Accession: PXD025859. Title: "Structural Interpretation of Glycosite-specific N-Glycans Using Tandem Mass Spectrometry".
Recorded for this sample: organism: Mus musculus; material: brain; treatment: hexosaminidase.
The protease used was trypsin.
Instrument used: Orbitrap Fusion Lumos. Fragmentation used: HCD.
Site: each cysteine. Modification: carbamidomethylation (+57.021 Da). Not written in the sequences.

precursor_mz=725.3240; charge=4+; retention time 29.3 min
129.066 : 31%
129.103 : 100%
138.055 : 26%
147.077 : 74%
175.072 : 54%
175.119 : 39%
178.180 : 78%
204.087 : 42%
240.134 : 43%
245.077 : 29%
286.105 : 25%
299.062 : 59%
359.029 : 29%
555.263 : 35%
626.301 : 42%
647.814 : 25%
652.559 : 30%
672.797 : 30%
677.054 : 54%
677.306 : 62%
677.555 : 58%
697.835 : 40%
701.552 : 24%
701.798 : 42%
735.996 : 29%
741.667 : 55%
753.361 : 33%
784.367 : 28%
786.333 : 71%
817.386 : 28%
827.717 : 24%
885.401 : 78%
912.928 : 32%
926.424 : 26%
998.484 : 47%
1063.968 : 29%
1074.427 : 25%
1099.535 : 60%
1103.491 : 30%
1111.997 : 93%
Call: SSEDEKPGDESSQQTGHTIVCAHQDR (prob. 90%)
Modifications: only the fixed ones | Elemental formula: C114H180N38O49S | Calculated monoisotopic mass: 2897.2482 Da | Backbone bonds with an ion: 12 of 25 | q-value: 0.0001 | Source protein: Acyl-CoA-binding domain-containing protein 5 (Acbd5, Q5XG73) | Location: 252-277 | Observed mass: 2897.267 Da | Order not shown by the fragments: E3-E5, P7-E10, S11-Q14, T15-H17, H23-D25
Peak assignments: a2 at 147.077 | b2 at 175.072 | y1 at 175.119 | int. ED at 245.077 | b3-18 at 286.105 | y4 at 555.263 | y5 at 626.301 | y12^2 at 697.835 | y20^3 at 741.667 | y21^3 at 784.367 | y6 at 786.333 | y14-17^2 at 817.386 | y7 at 885.401 | y16^2 at 912.928 | y8 at 998.484 | b10 at 1074.427 | y9 at 1099.535 | y20-17^2 at 1103.491 | y20^2 at 1111.997